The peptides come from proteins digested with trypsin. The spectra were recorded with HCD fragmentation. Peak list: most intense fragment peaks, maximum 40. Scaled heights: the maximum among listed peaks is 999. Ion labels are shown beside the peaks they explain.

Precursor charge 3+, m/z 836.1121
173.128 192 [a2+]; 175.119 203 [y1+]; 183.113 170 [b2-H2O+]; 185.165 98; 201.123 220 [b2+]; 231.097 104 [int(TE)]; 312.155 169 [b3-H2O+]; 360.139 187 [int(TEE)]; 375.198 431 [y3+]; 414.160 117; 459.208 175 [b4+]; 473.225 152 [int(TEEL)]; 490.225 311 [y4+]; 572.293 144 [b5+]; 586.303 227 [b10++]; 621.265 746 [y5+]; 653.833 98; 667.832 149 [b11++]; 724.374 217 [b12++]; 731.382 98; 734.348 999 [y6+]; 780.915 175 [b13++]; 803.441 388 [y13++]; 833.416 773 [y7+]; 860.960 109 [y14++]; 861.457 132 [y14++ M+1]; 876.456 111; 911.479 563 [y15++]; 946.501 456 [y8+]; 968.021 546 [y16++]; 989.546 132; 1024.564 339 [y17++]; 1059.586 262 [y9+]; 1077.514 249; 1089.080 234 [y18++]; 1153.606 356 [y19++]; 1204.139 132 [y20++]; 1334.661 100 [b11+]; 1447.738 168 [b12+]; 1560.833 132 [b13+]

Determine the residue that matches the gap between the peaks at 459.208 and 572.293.
gap=113.085; residue=leucine or isoleucine (L/I); residue mass=113.084

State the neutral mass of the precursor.
2505.314 Da = 3 × (m/z − 1.00728).

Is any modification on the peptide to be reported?
The answer is no.

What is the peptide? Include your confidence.
VTEELLTDNRYLLLVLMDAER
Conf.: 99%
Lower-ranked matches: nothing close

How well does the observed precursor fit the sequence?
Theoretical m/z = 836.1122, thus error = -0.2 ppm.

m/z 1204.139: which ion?
The signal at m/z 1204.139 corresponds to y20++, namely the last 20 residues (TEELLTDNRYLLLVLMDAER), charge 2+.

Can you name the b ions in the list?
b2, b4, b5, b10, b11, b12 and b13.